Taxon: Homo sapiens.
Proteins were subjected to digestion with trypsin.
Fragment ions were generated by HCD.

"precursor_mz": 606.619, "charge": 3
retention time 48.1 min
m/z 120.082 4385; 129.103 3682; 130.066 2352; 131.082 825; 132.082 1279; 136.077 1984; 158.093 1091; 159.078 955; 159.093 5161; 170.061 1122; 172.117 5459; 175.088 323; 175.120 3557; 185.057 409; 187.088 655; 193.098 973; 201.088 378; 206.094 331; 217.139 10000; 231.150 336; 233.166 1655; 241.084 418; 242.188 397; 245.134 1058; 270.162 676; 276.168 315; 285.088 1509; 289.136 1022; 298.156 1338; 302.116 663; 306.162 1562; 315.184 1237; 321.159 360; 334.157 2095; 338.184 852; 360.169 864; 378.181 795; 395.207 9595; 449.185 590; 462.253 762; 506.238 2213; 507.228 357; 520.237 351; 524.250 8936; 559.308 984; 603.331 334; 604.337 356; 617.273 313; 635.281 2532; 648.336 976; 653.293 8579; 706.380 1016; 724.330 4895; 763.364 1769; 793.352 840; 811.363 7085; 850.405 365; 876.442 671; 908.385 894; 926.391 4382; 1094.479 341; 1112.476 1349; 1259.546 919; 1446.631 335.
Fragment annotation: 120.08 imm F, 131.08 internal-SA-CO, 136.08 imm Y, 158.09 y(1)-NH3, 159.08 internal-SA, 159.09 imm W, 175.12 y(1), 201.09 internal-AE, 217.14 a(2), 242.19 internal-IK, 245.13 b(2), 302.12 internal-WD, 306.16 internal-WF-CO, 315.18 internal-KW, 321.16 y(2)-NH3, 334.16 internal-WF, 338.18 y(2), 378.18 y(3)-NH3, 395.21 y(3), 449.19 internal-FWD, 462.25 internal-KWF, 506.24 y(4)-H2O, 507.23 y(4)-NH3, 520.24 internal-WFW, 524.25 y(4), 559.31 b(4), 635.28 y(5)-H2O, 648.34 internal-KWFW, 653.29 y(5), 706.38 b(5), 724.33 y(6), 793.35 y(7)-H2O, 811.36 y(7), 908.39 y(8)-H2O, 926.39 y(8), 1112.48 y(9), 1259.55 y(10)
Assignment: MIKWFWDSAEEGYR (99%)
Modifications: none
Protein: 1-aminocyclopropane-1-carboxylate synthase-like protein 1 (ACCS, Q96QU6)
Position in protein: 69-82